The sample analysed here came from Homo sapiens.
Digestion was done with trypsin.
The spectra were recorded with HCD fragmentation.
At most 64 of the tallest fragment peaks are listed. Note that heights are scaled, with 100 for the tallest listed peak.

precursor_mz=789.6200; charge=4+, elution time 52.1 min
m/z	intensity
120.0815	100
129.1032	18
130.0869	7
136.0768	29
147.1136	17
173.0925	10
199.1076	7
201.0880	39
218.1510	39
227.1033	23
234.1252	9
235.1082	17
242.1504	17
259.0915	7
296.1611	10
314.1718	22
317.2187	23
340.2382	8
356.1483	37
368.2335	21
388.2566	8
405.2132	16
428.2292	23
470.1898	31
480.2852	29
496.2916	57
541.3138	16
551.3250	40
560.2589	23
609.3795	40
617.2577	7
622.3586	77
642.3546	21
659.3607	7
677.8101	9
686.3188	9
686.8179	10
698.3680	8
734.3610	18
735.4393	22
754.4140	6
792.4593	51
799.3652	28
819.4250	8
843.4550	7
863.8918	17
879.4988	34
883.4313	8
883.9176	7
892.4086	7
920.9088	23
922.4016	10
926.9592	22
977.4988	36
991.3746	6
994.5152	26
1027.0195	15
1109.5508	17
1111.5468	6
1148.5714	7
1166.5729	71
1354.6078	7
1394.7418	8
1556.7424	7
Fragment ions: 120.0815 -> F immonium | 129.1032 -> y1-H2O+ | 130.0869 -> y1-NH3+ | 136.0768 -> Y immonium | 147.1136 -> y1+ | 199.1076 -> internal-PE-CO | 218.1510 -> y2+ | 227.1033 -> internal-PE | 235.1082 -> internal-SF | 242.1504 -> internal-GLA | 259.0915 -> internal-EE | 317.2187 -> y3+ | 356.1483 -> internal-PEE | 405.2132 -> internal-AAYV | 470.1898 -> internal-PEEN | 480.2852 -> y4+ | 551.3250 -> y5+ | 617.2577 -> internal-PEENF | 622.3586 -> y6+ | 735.4393 -> y7+ | 792.4593 -> y8+ | 879.4988 -> y9+ | 922.4016 -> b8-NH3+ | 977.4988 -> y10-NH3+ | 994.5152 -> y10+ | 1109.5508 -> y11+ | 1148.5714 -> y12-H2O+ | 1166.5729 -> y12+ | 1556.7424 -> y15+
Candidate sequences:
* MKNFETSTLSFSPEENFGDDSGLAAYVAK [90%]
Formula: C139H207N33O49S
Calculated mass: 3154.4441 Da
Precursor error: +2.1 ppm
Bonds covered: 13 of 28
From protein: 2-Hydroxyacid oxidase 1 (HAO1, Q9UJM8)
Measured neutral mass: 3154.451 Da